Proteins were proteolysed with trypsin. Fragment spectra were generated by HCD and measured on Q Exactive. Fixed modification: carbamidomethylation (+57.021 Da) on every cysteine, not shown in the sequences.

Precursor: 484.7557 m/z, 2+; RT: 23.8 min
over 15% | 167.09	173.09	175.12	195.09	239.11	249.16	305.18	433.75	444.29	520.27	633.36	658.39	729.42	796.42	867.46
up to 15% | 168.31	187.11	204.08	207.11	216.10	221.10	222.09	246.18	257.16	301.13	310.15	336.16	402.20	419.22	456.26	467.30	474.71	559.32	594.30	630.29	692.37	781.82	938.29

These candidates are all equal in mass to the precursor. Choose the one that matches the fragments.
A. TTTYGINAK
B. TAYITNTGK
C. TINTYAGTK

B, peptide TAYITNTGK.

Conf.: 99%
Fragment matches: 305.18 -> y3, 419.22 -> y4, 520.27 -> y5, 633.36 -> y6, 796.42 -> y7, 867.46 -> y8, 173.09 -> b2, 336.16 -> b3, 187.11 -> y2-NH3, 402.20 -> y4-NH3, 216.10 -> TN internal
Another precursor seems to contribute: THAVDVAVR, 2+, precursor 484.27. Ions: 175.12 -> y1, 239.11 -> b2, 310.15 -> b3, 444.29 -> y4, 559.32 -> y5, 658.39 -> y6, 729.42 -> y7